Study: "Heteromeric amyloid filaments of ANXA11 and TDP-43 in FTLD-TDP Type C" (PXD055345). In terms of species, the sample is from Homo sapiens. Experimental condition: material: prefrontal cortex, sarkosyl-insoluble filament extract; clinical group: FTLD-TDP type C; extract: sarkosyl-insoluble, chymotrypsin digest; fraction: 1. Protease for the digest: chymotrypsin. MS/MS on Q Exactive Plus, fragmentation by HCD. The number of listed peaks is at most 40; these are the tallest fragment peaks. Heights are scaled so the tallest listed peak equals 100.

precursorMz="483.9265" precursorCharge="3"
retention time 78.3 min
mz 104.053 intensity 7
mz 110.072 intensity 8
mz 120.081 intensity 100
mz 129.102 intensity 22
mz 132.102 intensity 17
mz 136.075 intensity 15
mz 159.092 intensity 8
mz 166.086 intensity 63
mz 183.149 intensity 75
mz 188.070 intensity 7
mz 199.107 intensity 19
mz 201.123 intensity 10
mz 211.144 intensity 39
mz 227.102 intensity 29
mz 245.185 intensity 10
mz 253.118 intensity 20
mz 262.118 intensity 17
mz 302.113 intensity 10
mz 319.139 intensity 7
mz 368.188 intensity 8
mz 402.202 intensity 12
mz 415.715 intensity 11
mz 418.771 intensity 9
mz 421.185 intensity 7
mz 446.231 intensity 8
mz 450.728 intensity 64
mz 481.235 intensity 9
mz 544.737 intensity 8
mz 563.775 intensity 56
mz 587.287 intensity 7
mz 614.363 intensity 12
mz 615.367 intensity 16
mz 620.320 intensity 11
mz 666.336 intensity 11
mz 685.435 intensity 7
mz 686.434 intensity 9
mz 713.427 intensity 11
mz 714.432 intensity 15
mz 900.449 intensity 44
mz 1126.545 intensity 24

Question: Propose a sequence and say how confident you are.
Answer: {"IPLPEPHARAAMF": "confident"}

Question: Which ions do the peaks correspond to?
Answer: 166.086 is y1, 666.336 is y6, 402.202 is y7(2+), 900.449 is y8, 450.728 is y8(2+), 1126.545 is y10, 563.775 is y10(2+), 620.320 is y11(2+), 446.231 is y12(3+), 211.144 is b2, 183.149 is a2, 199.107 is int(PE-CO), 227.102 is int(PE), 104.053 is Imm-M, 110.072 is Imm-H, 120.081 is Imm-F